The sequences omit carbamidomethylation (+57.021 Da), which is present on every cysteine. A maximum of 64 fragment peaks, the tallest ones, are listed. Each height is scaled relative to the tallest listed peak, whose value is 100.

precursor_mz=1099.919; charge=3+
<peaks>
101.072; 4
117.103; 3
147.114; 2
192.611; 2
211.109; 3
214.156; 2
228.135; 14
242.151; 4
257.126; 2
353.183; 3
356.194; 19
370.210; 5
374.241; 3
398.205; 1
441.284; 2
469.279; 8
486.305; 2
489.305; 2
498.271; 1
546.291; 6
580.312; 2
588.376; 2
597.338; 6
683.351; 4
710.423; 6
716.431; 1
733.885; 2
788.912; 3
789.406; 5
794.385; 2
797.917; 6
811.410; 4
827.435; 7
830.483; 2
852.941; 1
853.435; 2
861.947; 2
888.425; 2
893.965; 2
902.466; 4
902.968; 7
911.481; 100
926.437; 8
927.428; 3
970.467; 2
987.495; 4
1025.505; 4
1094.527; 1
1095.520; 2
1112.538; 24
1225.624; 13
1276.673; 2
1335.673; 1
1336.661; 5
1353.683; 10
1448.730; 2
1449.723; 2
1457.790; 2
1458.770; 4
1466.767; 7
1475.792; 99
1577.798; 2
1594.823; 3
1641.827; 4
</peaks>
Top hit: RSKAEAEALYQTKVQQLQISVDQHGDNLK (99%)
Mods: none; Calculated mass: 3296.7113 Da; Explained intensity: 63%; From protein: Keratin, type II cytoskeletal 4 (KRT4, P19013); Protein positions: 321-349; Species: Homo sapiens; Residues whose order the peaks leave open: R1-K13, G25-D26, N27-L28
Ion assignments:
* 147.11 = y1
* 374.24 = y3
* 546.29 = y5
* 683.35 = y6
* 811.41 = y7
* 926.44 = y8
* 1025.51 = y9
* 1112.54 = y10
* 1225.62 = y11
* 1353.68 = y12
* 1466.77 = y13
* 733.89 = y13²⁺
* 1594.82 = y14
* 797.92 = y14²⁺
* 861.95 = y15²⁺
* 911.48 = y16²⁺
* 794.39 = y7-NH3
* 1094.53 = y10-H2O
* 1095.52 = y10-NH3
* 1335.67 = y12-H2O
* 1336.66 = y12-NH3
* 1577.80 = y14-NH3
* 788.91 = y14-H2O²⁺
* 789.41 = y14-NH3²⁺
* 852.94 = y15-H2O²⁺
* 853.44 = y15-NH3²⁺
* 902.97 = y16-NH3²⁺
* 1458.77 = b13-H2O
* 214.16 = internal-QL-CO
* 228.14 = internal-VQ
* 242.15 = internal-QL
* 257.13 = internal-QQ
* 356.19 = internal-VQQ
* 370.21 = internal-QQL
* 469.28 = internal-VQQL
* 498.27 = internal-QQLQ
* 101.07 = imm. Q

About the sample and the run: Sampled organism(s): Homo sapiens. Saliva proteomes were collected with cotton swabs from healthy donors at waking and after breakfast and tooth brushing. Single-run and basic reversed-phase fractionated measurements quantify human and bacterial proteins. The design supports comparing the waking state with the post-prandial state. Experimental condition: material: saliva; clinical group: healthy. MS/MS fragmentation: HCD.